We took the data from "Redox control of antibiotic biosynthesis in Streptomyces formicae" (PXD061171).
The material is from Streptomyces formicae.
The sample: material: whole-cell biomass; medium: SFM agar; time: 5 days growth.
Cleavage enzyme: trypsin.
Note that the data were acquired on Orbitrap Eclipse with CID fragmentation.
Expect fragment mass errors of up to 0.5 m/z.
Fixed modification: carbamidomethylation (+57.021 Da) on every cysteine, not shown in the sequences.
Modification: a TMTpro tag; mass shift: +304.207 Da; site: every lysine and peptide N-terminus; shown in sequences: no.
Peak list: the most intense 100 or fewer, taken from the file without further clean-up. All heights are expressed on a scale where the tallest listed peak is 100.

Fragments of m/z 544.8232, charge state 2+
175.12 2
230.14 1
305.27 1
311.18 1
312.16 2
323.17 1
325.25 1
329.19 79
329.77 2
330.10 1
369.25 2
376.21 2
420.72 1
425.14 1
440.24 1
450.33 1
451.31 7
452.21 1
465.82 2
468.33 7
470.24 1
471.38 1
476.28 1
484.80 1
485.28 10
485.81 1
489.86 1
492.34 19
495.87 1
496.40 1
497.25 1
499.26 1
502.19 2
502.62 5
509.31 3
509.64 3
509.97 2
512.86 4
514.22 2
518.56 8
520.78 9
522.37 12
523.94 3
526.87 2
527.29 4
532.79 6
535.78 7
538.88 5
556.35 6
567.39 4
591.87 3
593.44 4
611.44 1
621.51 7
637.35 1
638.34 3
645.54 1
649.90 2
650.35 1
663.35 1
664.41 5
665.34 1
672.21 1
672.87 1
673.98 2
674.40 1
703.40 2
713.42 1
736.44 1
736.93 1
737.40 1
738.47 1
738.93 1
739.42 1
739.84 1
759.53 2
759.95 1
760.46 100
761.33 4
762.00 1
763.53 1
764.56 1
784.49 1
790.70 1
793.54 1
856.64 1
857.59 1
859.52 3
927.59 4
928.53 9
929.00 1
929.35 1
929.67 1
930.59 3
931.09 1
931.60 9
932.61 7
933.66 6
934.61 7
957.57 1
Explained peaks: 175.12 -> y1+ +R, 329.19 -> y3+ +PG, 760.46 -> b5+, 312.16 -> y3-NH3+, 638.34 -> y6-H2O+, 518.56 -> a3+, 535.78 -> p-H2O++, 761.33 -> b5+ M+1
First choice: AGLVDPGR - 0.90
Chemical formula: C41[13C]7H82N12[15N]2O14
Precursor mass error: +0.7 ppm
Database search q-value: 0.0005
Species: Streptomyces formicae
Neutral mass: 1087.632 Da
Order taken from the database: A1-D5, P6-G7